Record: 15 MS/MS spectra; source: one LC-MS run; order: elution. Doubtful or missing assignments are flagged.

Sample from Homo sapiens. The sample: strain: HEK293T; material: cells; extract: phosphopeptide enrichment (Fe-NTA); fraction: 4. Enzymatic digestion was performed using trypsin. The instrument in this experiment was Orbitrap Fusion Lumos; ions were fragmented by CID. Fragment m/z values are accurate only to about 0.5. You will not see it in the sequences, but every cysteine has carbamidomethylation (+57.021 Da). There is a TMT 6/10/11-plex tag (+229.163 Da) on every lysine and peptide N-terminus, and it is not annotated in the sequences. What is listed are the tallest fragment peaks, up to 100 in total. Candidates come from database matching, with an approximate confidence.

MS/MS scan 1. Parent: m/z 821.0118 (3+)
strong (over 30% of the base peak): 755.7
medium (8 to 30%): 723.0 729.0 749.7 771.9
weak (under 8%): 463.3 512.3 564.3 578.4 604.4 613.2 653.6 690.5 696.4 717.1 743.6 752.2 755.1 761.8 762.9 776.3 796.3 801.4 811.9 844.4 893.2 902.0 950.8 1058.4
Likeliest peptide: RKS[Phospho]LS[Phospho]DS[Phospho]ES[Phospho]DDSK
P(correct): 0.90
Close rivals: nothing close
Modified residues: phosphorylation on S3, phosphorylation on S5, phosphorylation on S7 and phosphorylation on S9; Intensity explained: 4%; Bonds covered: 1 of 12; From protein: Chromobox protein homolog 3 (CBX3, Q13185)
Identified fragments: b6-H3PO4++ at 604.4, b6++ at 653.6, y7-H3PO4 at 1058.4

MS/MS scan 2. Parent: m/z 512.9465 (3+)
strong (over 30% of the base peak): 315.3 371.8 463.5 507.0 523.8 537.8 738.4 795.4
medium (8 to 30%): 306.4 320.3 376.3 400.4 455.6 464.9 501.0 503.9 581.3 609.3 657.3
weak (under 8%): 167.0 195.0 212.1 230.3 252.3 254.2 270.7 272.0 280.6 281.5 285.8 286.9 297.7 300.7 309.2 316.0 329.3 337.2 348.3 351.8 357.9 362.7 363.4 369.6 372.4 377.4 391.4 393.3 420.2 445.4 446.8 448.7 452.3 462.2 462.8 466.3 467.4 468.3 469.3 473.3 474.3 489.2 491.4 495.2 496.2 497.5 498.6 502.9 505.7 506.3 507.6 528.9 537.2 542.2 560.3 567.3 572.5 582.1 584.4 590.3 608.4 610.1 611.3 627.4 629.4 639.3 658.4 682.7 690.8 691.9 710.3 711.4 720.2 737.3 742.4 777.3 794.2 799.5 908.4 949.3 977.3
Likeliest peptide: YSEEGLS[Dehydrated]PSK
P(correct): 0.90
Close rivals: nothing close
Modified residues: dehydration on S7; Intensity explained: 59%; Bonds covered: 8 of 9; From protein: Bromodomain adjacent to zinc finger domain protein 2A (BAZ2A, Q9UIF9)
Identified fragments: y4++ at 315.3, y5++ at 371.8, y1 at 376.3, y1 M+1 at 377.4, b1 at 393.3, y6++ at 400.4, y2 at 463.5, y7++ at 464.9, parent-H2O+++ at 507.0, b8++ at 537.8, y3 at 560.3, a3 or b9++ at 581.3, b3 at 609.3, b3 M+1 at 610.1, y4 at 629.4, b4 at 738.4, y5 at 742.4, b5 at 795.4, y6 at 799.5, b6 at 908.4

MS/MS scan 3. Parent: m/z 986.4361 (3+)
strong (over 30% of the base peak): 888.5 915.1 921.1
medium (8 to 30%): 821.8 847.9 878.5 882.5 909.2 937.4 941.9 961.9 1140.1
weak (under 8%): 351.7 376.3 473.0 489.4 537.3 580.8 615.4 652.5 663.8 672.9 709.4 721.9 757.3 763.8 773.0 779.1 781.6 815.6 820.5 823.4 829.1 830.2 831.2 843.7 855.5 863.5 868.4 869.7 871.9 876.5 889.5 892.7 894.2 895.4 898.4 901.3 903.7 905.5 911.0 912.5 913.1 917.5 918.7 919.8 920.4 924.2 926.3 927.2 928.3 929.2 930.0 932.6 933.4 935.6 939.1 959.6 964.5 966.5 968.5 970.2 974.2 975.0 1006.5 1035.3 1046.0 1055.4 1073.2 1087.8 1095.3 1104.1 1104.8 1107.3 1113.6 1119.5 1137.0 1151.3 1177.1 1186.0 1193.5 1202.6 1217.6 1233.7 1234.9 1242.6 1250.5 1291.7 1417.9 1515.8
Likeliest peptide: KDNQESS[Phospho]DAELS[Phospho]S[Phospho]SEYIK
P(correct): 0.40
Close rivals: KDNQESS[Phospho]DAELS[Phospho]SS[Phospho]EYIK (0.25); KDNQES[Phospho]SDAELS[Phospho]S[Phospho]SEYIK (0.20); KDNQES[Phospho]SDAELS[Phospho]SS[Phospho]EYIK (0.10)
Positional isomers that this scan does not fully resolve.
From protein: Chromosome alignment-maintaining phosphoprotein 1 (CHAMP1, Q96JM3)
Identified fragments (best match): b2++ at 351.7, y1 at 376.3, y2 at 489.4, b5++ at 537.3, b7-H3PO4++ at 615.4, y3 at 652.5, b8-H3PO4++ at 672.9, b8++ at 721.9, b9++ at 757.3, b10-H3PO4++ at 773.0, b10++ at 821.8, y5 at 868.4, b11++ at 878.5, b12-H3PO4++ at 913.1, y6-H3PO4 at 937.4, b12++ at 961.9, y8-H3PO4 at 1217.6, b17-H3PO4++ at 1242.6, b17++ at 1291.7, y10-H3PO4 at 1417.9, y10 at 1515.8

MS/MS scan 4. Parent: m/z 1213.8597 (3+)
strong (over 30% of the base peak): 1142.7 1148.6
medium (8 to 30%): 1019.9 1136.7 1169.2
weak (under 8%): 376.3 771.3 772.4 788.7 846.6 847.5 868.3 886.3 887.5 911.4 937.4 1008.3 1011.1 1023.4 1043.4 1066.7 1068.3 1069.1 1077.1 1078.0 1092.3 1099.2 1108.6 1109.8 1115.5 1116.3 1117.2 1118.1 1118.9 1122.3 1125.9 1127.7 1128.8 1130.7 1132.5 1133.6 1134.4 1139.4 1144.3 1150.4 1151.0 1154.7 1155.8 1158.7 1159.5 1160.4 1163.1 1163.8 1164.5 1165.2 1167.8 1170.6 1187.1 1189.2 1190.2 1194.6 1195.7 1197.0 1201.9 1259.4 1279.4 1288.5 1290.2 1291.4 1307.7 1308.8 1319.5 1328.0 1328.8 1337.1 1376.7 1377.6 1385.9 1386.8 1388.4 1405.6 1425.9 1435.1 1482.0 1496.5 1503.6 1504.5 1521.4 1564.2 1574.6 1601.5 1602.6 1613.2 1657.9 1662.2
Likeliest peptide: SPQNDDHS[Phospho]DT[Phospho]DSEENRDNQQ[Deamidated]FLTTVK
P(correct): 0.45
Close rivals: SPQNDDHS[Phospho]DT[Phospho]DSEENRDNQQFLTTVK as its M+1 isotope (0.15); SPQNDDHS[Phospho]DT[Phospho]DSEEN[Deamidated]RDNQQFLTTVK (0.10); SPQNDDHS[Phospho]DT[Phospho]DSEENRDNQ[Deamidated]QFLTTVK (0.10)
A deamidated peptide is hard to tell from a heavier isotope of the unmodified one.
Identified fragments (best match): b5 at 771.3, b5 M+1 at 772.4, y12++ at 847.5, b6 at 886.3, b6 M+1 at 887.5, y15-H2O++ at 1011.1, y15++ at 1019.9, y17-H3PO4++ at 1118.9, y9 at 1308.8, y20-H3PO4++ at 1328.8, y20++ at 1377.6, y21++ at 1435.1, b11-H3PO4 at 1503.6, b11-H3PO4 M+1 at 1504.5, y25-H3PO4++ at 1613.2, y25++ at 1662.2

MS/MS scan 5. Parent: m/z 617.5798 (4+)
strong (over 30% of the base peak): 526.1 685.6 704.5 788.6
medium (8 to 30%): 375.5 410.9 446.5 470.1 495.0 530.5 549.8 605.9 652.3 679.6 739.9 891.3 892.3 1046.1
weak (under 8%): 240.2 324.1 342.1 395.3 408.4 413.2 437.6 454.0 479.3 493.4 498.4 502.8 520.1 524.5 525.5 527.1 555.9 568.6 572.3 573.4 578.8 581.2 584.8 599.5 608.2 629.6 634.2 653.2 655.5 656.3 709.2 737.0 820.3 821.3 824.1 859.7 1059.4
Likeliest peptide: VLNPPAPAGDHARLDGLS[Phospho]K as its M+1 isotope
P(correct): 0.40
Close rivals: VLN[Deamidated]PPAPAGDHARLDGLS[Phospho]K (0.15)
A deamidated peptide is hard to tell from a heavier isotope of the unmodified one.
Identified fragments (best match): y11+++ at 493.4, b10-H2O++ at 572.3, y8++ at 584.8, b12++ at 685.6, b14++ at 820.3, b18++ at 1046.1

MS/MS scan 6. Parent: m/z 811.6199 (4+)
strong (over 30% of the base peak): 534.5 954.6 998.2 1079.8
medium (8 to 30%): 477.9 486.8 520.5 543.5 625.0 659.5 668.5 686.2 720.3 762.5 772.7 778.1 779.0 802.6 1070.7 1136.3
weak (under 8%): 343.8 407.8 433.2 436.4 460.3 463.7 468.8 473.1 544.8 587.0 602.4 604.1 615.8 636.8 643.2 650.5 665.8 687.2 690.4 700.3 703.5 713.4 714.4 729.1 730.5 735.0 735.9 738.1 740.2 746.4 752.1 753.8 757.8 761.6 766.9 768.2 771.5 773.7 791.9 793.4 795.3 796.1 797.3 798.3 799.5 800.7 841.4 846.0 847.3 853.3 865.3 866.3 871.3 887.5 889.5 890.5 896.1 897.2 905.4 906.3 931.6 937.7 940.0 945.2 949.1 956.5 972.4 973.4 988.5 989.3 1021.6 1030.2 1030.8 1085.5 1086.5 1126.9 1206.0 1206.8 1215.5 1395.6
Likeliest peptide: TEPEQGTLYSPEQTS[Phospho]LHESEGSLGNSR as its M+1 isotope
P(correct): 0.70
Close rivals: TEPEQGTLYSPEQT[Phospho]SLHESEGSLGNSR as its M+1 isotope (0.20)
Positional isomers that this scan does not fully resolve.
From protein: Plakophilin-4 (PKP4, Q99569)
Identified fragments (best match): y4 at 433.2, b2 at 460.3, b7++ at 486.8, b8++ at 543.5, b9++ at 625.0, b4-H2O or b10++ at 668.5, b4 at 686.2, b4 M+1 at 687.2, y19+++ at 720.3, y15++ at 841.4, y17-H3PO4++ at 905.4, y18-H3PO4++ at 949.1, y17++ at 954.6, b7 at 972.4, b7 M+1 at 973.4, y18++ at 998.2, y19-H2O++ at 1070.7, y19++ at 1079.8, b8 at 1085.5, b8 M+1 at 1086.5, y20++ at 1136.3

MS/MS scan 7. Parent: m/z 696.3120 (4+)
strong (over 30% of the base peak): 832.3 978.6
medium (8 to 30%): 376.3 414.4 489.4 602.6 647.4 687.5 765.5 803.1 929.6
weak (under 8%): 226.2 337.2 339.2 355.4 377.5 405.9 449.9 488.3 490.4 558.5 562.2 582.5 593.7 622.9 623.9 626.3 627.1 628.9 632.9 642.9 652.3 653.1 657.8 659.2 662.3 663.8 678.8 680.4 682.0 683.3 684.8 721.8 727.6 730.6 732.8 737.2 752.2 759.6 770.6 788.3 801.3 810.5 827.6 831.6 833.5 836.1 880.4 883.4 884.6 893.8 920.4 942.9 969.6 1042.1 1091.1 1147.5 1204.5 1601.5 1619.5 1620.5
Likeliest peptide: RES[Phospho]ES[Phospho]ES[Phospho]DETPPAAPQLIK
P(correct): 0.65
Close rivals: RES[Phospho]ES[Phospho]ESDET[Phospho]PPAAPQLIK (0.20)
Positional isomers that this scan does not fully resolve.
From protein: H/ACA ribonucleoprotein complex subunit DKC1 (DKC1, O60832)
Identified fragments (best match): y1 at 376.3, y1 M+1 at 377.5, y5++ at 414.4, y2 at 489.4, y2 M+1 at 490.4, y9++ at 582.5, y3 at 602.6, b10-H2O++ at 801.3, y5 at 827.6, b5-H3PO4 at 880.4, b14-H3PO4++ at 929.6, b13++ at 942.9, y7 at 969.6, b14++ at 978.6, b16++ at 1091.1, b17++ at 1147.5, b10 at 1619.5, b10 M+1 at 1620.5

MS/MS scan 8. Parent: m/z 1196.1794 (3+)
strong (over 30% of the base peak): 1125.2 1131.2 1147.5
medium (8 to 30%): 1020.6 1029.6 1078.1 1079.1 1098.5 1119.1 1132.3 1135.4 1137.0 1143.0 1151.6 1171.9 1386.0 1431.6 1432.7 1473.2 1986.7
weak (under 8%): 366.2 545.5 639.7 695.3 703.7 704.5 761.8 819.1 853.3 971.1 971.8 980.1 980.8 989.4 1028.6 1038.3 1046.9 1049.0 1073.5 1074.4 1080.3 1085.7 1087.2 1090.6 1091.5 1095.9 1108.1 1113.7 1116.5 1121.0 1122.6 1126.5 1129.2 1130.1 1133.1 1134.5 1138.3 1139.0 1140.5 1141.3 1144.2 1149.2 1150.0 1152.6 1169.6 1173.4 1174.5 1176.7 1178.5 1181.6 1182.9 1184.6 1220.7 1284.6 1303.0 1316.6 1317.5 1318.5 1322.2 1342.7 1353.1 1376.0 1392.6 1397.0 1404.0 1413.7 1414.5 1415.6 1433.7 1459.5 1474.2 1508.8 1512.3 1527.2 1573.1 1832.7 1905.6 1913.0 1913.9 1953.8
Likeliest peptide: DEVFHTDQDDPS[Phospho]SS[Phospho]DDEGMPYTRPVK as its M+1 isotope
P(correct): 0.40
Close rivals: DEVFHTDQDDPSS[Phospho]S[Phospho]DDEGMPYTRPVK as its M+1 isotope (0.40); DEVFHTDQDDPS[Phospho]S[Phospho]SDDEGMPYTRPVK as its M+1 isotope (0.10)
Positional isomers that this scan does not fully resolve.
From protein: WD repeat-containing protein 44 (WDR44, Q5JSH3)
Identified fragments (best match): y15-H2O++ at 1020.6, y15++ at 1029.6, b7 at 1073.5, b7 M+1 at 1074.4, y16++ at 1078.1, b16++ at 1090.6, b18-H3PO4++ at 1134.5, y17++ at 1135.4, y18-H3PO4++ at 1144.2, y8 at 1220.7, b9 at 1316.6, b9 M+1 at 1317.5, b10-H2O at 1413.7, b10 at 1431.6, b10 M+1 at 1432.7

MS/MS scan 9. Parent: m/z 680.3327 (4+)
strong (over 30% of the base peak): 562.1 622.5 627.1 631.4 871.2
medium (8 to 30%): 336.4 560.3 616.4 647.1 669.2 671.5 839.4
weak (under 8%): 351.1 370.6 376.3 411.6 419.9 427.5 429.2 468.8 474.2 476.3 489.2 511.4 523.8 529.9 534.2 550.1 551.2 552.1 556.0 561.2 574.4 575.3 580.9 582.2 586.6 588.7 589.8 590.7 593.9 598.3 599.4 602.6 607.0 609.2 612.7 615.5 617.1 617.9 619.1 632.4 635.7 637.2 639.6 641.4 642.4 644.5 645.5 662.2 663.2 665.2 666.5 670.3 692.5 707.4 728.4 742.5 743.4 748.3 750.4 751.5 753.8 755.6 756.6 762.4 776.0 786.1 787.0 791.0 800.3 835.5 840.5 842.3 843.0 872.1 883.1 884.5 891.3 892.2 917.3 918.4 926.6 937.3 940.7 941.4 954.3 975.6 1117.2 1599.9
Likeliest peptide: TAPVAST[Phospho]PSST[Phospho]PIPALS[Phospho]PPTK
P(correct): 0.40
Close rivals: TAPVASTPS[Phospho]ST[Phospho]PIPALS[Phospho]PPTK (0.30); TAPVAST[Phospho]PSS[Phospho]TPIPALS[Phospho]PPTK (0.10); TAPVAS[Phospho]TPSST[Phospho]PIPALS[Phospho]PPTK (0.10)
Positional isomers that this scan does not fully resolve.
From protein: Pogo transposable element with ZNF domain (POGZ, Q7Z3K3)
Identified fragments (best match): y4++ at 336.4, y1 at 376.3, y8-H3PO4++ at 511.4, b10-H3PO4++ at 556.0, y8++ at 560.3, y3 at 574.4, y3 M+1 at 575.3, b4 at 598.3, b4 M+1 at 599.4, y10-H3PO4++ at 616.4, y10++ at 665.2, b5 at 669.2, b5 M+1 at 670.3, y4 at 671.5, y12-H3PO4++ at 750.4, b15-H3PO4++ at 835.5, b7-H3PO4 at 839.4, b7-H3PO4 M+1 at 840.5, b15++ at 884.5, b16-H3PO4++ at 892.2, b7 at 937.3, b17-H3PO4++ at 975.6

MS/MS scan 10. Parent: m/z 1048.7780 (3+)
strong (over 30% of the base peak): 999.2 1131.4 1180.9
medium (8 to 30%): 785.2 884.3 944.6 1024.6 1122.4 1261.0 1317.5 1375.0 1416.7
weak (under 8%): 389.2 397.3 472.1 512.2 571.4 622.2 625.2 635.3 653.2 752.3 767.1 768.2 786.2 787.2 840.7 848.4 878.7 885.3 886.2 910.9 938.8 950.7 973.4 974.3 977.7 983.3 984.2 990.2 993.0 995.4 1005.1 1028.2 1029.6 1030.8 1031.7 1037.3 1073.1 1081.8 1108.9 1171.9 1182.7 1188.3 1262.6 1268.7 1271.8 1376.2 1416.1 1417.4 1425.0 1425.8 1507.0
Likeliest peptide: S[Phospho]PQPPVEEEDEHFDDTVVCLDTYN
P(correct): 0.98
Close rivals: nothing close
Modified residues: phosphorylation on S1; Intensity explained: 62%; Bonds covered: 8 of 23; From protein: Heterogeneous nuclear ribonucleoprotein U (HNRNPU, Q00839)
Identified fragments: y4 at 512.2, b3 at 622.2, y5 at 625.2, y6 at 785.2, y6 M+1 at 786.2, y7 at 884.3, y7 M+1 at 885.3, b14++ at 973.4, y8 at 983.3, b15++ at 1030.8, b17-NH3++ or b17-H2O++ at 1122.4, b18-H3PO4++ or b17++ at 1131.4, b18++ at 1180.9, b19++ at 1261.0, b20++ or y22-NH3++ at 1317.5, y23++ or b21++ at 1375.0, b22-H2O++ at 1416.1

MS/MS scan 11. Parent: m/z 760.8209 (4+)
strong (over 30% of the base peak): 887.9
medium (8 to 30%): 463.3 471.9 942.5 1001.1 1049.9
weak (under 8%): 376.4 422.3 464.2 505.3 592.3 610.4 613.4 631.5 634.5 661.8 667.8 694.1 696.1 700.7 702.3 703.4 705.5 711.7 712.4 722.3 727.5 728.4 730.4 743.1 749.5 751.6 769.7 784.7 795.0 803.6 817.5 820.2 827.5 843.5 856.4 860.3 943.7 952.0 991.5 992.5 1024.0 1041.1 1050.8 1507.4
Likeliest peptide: LNSSVLVPY[Phospho]GAES[Phospho]S[Phospho]EDSDEESK
P(correct): 0.25
Close rivals: LNSSVLVPY[Phospho]GAES[Phospho]SEDS[Phospho]DEESK (0.20); LNSSVLVPYGAES[Phospho]S[Phospho]EDS[Phospho]DEESK (0.20); LNSSVLVPY[Phospho]GAESS[Phospho]EDS[Phospho]DEESK (0.15)
Positional isomers that this scan does not fully resolve.
From protein: Ubiquitin carboxyl-terminal hydrolase 42 (USP42, Q9H9J4)
Identified fragments (best match): y1 at 376.4, b6++ at 422.3, y2 at 463.3, y2 M+1 at 464.2, b7++ at 471.9, y3 at 592.3, y9++ at 667.8, b5-H2O at 712.4, b6 at 843.5, b7 at 942.5, y14-H2O++ at 992.5, y15-H3PO4++ at 1001.1, y15++ at 1049.9

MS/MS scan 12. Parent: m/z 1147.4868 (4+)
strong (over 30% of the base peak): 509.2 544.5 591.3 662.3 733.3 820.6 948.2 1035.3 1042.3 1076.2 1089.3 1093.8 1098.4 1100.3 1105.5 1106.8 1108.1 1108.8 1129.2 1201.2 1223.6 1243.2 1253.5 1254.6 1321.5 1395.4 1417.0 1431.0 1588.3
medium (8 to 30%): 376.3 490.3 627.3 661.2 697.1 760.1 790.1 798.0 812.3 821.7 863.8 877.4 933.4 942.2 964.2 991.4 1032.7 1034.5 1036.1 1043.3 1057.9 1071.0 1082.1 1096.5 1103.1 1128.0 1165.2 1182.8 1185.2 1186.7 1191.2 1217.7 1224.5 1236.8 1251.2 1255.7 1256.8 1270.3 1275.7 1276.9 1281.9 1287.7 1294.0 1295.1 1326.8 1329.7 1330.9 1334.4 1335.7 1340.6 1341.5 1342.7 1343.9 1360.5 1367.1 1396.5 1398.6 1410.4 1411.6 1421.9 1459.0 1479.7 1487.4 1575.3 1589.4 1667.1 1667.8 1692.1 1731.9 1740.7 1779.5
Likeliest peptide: SQSEESASAFSADDLM[Oxidation]SIDLAEQMANDS[Phospho]DDS[Phospho]ISAATNK as its M+1 isotope
P(correct): 0.85
Close rivals: nothing close
Modified residues: oxidation on M16, phosphorylation on S28 and phosphorylation on S31; Intensity explained: 37%; Bonds covered: 22 of 37; From protein: Double-strand break repair protein MRE11 (MRE11, P49959)
Identified fragments: y1 at 376.3, y3 at 591.3, b4 at 661.2, y4 at 662.3, y5 at 733.3, b5 at 790.1, y13++ at 863.8, b6 at 877.4, y7 at 933.4, b7 at 948.2, b8 at 1035.3, b9-NH3 at 1089.3, y8 at 1100.3, b19++ at 1108.8, y19++ at 1185.2, b21++ at 1201.2, y20++ at 1243.2, b10 at 1253.5, b10 M+1 at 1254.6, y22-H3PO4++ at 1294.0, b23++ at 1329.7, b11 at 1340.6, b11 M+1 at 1341.5, b24++ at 1395.4, b12 at 1411.6, y23++ at 1417.0, b25++ at 1431.0, y26++ at 1588.3, y28++ at 1667.1, y29++ at 1740.7

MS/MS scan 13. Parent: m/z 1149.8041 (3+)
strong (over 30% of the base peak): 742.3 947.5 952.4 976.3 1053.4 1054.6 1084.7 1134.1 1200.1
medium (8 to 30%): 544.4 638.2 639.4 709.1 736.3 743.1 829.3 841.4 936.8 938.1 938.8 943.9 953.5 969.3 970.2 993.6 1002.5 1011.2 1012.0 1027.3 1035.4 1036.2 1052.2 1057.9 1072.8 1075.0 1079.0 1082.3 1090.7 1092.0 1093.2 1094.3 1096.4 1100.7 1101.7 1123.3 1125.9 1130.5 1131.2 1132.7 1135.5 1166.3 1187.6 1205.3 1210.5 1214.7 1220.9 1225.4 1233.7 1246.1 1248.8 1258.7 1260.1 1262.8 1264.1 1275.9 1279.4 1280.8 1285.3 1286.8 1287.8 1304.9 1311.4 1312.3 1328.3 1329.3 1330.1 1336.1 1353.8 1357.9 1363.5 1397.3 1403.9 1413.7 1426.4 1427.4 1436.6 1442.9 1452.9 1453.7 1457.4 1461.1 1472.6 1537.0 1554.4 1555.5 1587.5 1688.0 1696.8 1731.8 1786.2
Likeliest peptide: EANPTPLTPGASSLSQLGAYLDS[Phospho]DDS[Phospho]NGS[Phospho]N
P(correct): 0.55
Close rivals: EANPTPLTPGASSLSQLGAY[Phospho]LDS[Phospho]DDS[Phospho]NGSN (0.05); EANPTPLTPGASSLSQLGAY[Phospho]LDSDDS[Phospho]NGS[Phospho]N (0.05)
Positional isomers that this scan does not fully resolve.
Identified fragments (best match): b3 at 544.4, y5 at 638.2, b5 at 742.3, b5 M+1 at 743.1, b17++ at 947.5, b7 at 952.4, b7 M+1 at 953.5, b18++ at 976.3, b8-H2O at 1035.4, y9-H3PO4 at 1052.2, b8 at 1053.4, b8 M+1 at 1054.6, b20++ at 1093.2, y10-NH3 at 1246.1, y11-H3PO4 at 1328.3, y11 at 1426.4, y11 M+1 at 1427.4, y13 at 1554.4

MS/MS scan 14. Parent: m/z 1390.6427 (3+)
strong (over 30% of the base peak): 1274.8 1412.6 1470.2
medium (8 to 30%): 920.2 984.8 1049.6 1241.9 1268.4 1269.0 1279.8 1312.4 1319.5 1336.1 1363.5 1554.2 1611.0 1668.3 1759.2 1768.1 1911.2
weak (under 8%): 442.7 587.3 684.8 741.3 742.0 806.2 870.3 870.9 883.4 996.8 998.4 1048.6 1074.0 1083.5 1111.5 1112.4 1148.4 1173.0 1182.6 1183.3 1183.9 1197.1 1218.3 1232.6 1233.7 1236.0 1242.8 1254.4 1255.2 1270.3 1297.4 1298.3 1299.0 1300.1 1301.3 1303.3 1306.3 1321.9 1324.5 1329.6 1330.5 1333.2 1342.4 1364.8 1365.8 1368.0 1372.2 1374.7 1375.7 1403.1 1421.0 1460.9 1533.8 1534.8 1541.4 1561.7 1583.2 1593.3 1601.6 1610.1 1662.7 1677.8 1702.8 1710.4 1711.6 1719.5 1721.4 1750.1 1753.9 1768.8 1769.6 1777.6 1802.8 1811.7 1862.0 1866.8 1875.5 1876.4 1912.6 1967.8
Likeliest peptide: KAPEPEEEIEEVEES[Phospho]EDEGEDPALDSLSQAIAF
P(correct): 0.99
Close rivals: nothing close
Modified residues: phosphorylation on S15; Intensity explained: 35%; Bonds covered: 11 of 32; From protein: Zinc finger CCHC-type and RNA-binding motif-containing protein 1 (ZCRB1, Q8TBF4)
Identified fragments: b8++ at 684.8, b10++ at 806.2, b12++ at 920.2, b13++ at 984.8, b16-H3PO4++ at 1148.4, y12 at 1232.6, y12 M+1 at 1233.7, b18-H3PO4++ at 1270.3, b18++ at 1319.5, y13-H2O at 1329.6, y13-H2O M+1 at 1330.5, y24-H2O++ at 1336.1, b20-H3PO4++ at 1363.5, b20++ at 1412.6, b21-H3PO4++ at 1421.0, y15 at 1533.8, y15 M+1 at 1534.8, b23++ at 1554.2, b10 at 1611.0, b27-H2O++ or b27-NH3++ at 1759.2, b27++ at 1768.1, b29++ at 1875.5, b30++ at 1911.2

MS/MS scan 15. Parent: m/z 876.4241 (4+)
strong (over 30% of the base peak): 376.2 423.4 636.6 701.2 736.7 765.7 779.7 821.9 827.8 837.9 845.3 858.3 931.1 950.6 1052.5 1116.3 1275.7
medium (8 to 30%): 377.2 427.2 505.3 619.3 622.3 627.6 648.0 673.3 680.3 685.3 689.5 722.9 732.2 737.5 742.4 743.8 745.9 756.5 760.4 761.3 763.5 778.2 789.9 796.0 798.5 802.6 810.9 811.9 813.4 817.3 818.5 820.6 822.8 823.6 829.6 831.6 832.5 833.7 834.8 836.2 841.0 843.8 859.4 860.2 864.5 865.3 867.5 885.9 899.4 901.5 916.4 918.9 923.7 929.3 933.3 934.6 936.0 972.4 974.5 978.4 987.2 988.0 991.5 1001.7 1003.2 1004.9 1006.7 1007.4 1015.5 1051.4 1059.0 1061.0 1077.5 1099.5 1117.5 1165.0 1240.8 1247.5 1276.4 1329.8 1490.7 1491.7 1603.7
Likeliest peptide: NLDTSSS[Phospho]DFTILQEIEEPSLEPENEK
P(correct): 0.45
Close rivals: NLDTSS[Phospho]SDFTILQEIEEPSLEPENEK (0.35); NLDTSSSDFT[Phospho]ILQEIEEPSLEPENEK (0.10); NLDTS[Phospho]SSDFTILQEIEEPSLEPENEK (0.05)
Positional isomers that this scan does not fully resolve.
From protein: Scaffold attachment factor B1 (SAFB, Q15424)
Identified fragments (best match): y1 at 376.2, y1 M+1 at 377.2, y5++ at 423.4, y2 at 505.3, y3 at 619.3, y9++ at 636.6, b4 at 673.3, y10++ at 701.2, b5-H2O at 742.4, b5 at 760.4, y11++ at 765.7, b13-H3PO4++ at 817.3, y12++ at 821.9, y5 at 845.3, b7-H3PO4 at 916.4, b14++ at 931.1, y14++ at 950.6, y6 at 974.5, b16-H3PO4++ at 1003.2, b16++ at 1052.5, b18-H3PO4++ or b17++ at 1116.3, b18++ at 1165.0, b11 at 1490.7, b11 M+1 at 1491.7, b12 at 1603.7